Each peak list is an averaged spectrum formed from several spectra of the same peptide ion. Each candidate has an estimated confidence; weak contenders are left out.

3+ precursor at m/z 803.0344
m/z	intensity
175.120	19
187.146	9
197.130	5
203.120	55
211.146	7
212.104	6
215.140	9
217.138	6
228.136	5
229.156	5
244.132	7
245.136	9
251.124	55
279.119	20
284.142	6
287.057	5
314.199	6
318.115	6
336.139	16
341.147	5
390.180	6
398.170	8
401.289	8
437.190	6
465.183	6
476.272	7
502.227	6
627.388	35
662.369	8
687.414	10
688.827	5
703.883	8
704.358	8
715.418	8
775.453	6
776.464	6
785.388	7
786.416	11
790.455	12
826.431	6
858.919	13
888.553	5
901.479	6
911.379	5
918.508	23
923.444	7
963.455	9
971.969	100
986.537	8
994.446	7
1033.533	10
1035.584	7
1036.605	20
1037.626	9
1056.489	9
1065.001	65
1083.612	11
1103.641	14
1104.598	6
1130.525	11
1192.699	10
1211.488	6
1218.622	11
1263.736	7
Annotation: [(175.120, "y1 +R"), (401.289, "y3 +IL"), (627.388, "y5 +PE"), (314.199, "y5^2+"), (790.455, "y6 +Y"), (918.508, "y7 +Q"), (1033.533, "y8 +D"), (1218.622, "y10 +NA"), (785.388, "y13^2+ +TID(+21.98)"), (858.919, "y14^2+ +F"), (923.444, "y15^2+ +E"), (971.969, "y16^2+ +P"), (1065.001, "y18^2+ +GE"), (1130.525, "y19^2+ +M"), (279.119, "b2 +FM"), (336.139, "b3 +G"), (465.183, "b4 +E"), (901.479, "y7-17"), (963.455, "y16-17^2+"), (1056.489, "y18-17^2+"), (251.124, "a2"), (437.190, "a4"), (187.146, "int TI-28"), (197.130, "int TI-18"), (215.140, "int TI"), (318.115, "int MGE")]
First choice: FMGEPEFTIDNADQYPEILR with a sodium ion in place of a proton (+21.982 Da); the site is not settled (very high)
From protein: Glycine--tRNA ligase beta subunit (glyS, P00961) | Position in protein: 191-210 | Taxon: Escherichia coli

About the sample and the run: Sample species: Escherichia coli. Fragmentation = HCD.